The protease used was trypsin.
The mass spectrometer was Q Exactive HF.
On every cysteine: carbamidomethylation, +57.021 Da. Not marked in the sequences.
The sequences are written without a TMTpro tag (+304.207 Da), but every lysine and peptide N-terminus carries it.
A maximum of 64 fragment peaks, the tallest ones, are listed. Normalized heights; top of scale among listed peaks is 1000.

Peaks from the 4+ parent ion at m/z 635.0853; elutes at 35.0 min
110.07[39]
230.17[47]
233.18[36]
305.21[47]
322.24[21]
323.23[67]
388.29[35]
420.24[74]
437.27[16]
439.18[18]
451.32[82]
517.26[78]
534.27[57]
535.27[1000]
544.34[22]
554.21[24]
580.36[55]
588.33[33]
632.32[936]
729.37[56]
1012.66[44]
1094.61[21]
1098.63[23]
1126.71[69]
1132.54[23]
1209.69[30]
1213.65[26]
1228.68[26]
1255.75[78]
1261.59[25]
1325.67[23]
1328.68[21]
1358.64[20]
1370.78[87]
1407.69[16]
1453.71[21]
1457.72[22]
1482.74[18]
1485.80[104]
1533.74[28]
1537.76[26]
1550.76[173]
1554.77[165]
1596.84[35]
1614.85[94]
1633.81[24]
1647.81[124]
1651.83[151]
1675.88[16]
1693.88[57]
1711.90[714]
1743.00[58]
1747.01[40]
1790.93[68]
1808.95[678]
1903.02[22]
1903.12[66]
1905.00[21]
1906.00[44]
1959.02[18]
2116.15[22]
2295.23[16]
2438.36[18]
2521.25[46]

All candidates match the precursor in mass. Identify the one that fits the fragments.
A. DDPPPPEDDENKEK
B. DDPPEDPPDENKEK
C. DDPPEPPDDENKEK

Option A: DDPPPPEDDENKEK.

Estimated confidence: 99%
What each peak is: b2 at 535.27, b3 at 632.32, y9 at 1711.90, y10 at 1808.95, y7 at 1485.80, y8 at 1614.85, y6 at 1370.78, y1 at 451.32, y5 at 1255.75, b2-H2O at 517.26, b1 at 420.24, y4 at 1126.71, y10-H2O at 1790.93, y9-H2O at 1693.88, b4 at 729.37, y2 at 580.36, cleaved tag at 305.21, y3 at 1012.66, y11 at 1906.00, y8-H2O at 1596.84, internal-PPEDD at 554.21, internal-PPED at 439.18